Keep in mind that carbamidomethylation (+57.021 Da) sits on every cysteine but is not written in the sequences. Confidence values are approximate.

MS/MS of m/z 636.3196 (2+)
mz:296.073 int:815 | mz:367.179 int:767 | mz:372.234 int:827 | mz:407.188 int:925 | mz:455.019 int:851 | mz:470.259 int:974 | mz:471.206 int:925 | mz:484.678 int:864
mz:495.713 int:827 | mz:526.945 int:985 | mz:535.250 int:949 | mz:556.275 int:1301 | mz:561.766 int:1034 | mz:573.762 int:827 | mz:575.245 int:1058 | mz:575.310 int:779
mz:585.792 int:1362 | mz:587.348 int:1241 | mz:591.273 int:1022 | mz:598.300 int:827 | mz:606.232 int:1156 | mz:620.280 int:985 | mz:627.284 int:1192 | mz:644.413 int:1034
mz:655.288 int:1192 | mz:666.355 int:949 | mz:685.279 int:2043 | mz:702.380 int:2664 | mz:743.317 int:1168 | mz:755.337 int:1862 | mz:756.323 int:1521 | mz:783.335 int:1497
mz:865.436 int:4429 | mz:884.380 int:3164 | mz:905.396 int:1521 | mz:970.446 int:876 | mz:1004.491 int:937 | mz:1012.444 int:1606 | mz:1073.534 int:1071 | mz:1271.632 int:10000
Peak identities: y5 = 587.348, y6 = 702.380, y7 = 865.436, y9 = 1073.534, y10²⁺ = 585.792, b6 = 685.279, b7 = 756.323, b8 = 884.380, b9 = 1012.444, precursor = 1271.632
Candidate: TPAHYDAQQLK
Confidence: near certain
Other possibilities: none found
Elemental formula: C56H86N16O18; Theoretical neutral mass: 1270.6306 Da; Precursor error: -4.7 ppm; Matched intensity: 48%

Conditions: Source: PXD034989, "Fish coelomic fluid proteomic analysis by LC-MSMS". The sample was digested using trypsin. Acquired on timsTOF Pro.